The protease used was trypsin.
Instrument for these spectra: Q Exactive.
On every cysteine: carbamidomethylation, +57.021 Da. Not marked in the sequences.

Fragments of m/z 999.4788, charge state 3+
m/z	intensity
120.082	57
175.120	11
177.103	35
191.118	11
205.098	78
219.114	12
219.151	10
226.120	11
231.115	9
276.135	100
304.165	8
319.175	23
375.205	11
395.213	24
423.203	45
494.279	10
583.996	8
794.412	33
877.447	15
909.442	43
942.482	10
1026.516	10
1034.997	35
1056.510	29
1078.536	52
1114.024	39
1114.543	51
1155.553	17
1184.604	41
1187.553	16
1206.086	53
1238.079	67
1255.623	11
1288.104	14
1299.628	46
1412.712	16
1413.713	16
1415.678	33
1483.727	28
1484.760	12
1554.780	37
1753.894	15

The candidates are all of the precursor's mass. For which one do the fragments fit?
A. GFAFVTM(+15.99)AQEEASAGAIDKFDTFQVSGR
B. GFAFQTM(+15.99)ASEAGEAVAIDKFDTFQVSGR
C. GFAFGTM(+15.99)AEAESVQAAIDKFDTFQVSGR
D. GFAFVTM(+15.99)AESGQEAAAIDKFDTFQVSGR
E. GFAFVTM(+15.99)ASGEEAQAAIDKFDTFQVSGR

Best fit: E

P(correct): 99%
Assigned peaks:
  175.12 y(1)
  319.18 y(3)
  794.41 y(7)
  909.44 y(8)
  1056.51 y(9)
  1184.60 y(10)
  1299.63 y(11)
  1412.71 y(12)
  1483.73 y(13)
  1554.78 y(14)
  1753.89 y(16)
  877.45 y(16)++
  1035.00 y(19)++
  1078.54 y(20)++
  1114.02 y(21)++
  1187.55 y(22)++
  1238.08 y(23)++
  205.10 b(2)
  276.14 b(3)
  423.20 b(4)
  1155.55 y(22)-CH4SO++
  177.10 a(2)
  191.12 int FA-CO
  219.11 int FA
  375.21 int FQV
  120.08 immonium F
  1413.71 y(12) isotope